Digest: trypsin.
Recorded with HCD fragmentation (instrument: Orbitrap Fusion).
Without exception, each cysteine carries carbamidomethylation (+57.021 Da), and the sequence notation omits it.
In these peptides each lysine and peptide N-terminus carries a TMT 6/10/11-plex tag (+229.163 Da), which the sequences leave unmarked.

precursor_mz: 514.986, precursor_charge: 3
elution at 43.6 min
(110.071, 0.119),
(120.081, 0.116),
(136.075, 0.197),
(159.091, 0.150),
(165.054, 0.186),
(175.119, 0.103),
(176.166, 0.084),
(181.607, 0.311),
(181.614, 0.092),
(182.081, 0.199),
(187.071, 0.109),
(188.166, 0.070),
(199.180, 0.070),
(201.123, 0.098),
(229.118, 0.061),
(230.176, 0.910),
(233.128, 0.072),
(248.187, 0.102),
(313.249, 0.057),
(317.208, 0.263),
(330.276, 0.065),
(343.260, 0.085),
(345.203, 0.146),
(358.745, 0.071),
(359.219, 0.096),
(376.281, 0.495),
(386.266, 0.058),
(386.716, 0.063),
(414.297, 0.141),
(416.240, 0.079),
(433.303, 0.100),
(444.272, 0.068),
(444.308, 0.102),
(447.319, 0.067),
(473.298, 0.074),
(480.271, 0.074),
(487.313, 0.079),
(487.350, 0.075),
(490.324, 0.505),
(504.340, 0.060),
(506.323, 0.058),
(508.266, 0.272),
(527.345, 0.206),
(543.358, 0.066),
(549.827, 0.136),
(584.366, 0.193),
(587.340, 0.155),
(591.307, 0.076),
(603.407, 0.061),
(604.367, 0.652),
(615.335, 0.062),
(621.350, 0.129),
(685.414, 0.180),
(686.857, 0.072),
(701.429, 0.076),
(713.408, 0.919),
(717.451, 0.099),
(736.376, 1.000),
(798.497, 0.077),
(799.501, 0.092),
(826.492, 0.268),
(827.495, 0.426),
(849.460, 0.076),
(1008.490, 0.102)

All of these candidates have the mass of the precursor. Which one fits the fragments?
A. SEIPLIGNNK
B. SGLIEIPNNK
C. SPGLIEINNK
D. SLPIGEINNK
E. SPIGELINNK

E

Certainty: 0.99
Ions assigned: y1+ (376.281), y2+ (490.324), y3+ (604.367), y4+ (717.451), b1+ (317.208), b3+ (527.345), b4+ (584.366), b5+ (713.408), b6+ (826.492), y2-NH3+ (473.298), y3-NH3+ (587.340), a2+ (386.266), a5+ (685.414), a6+ (798.497)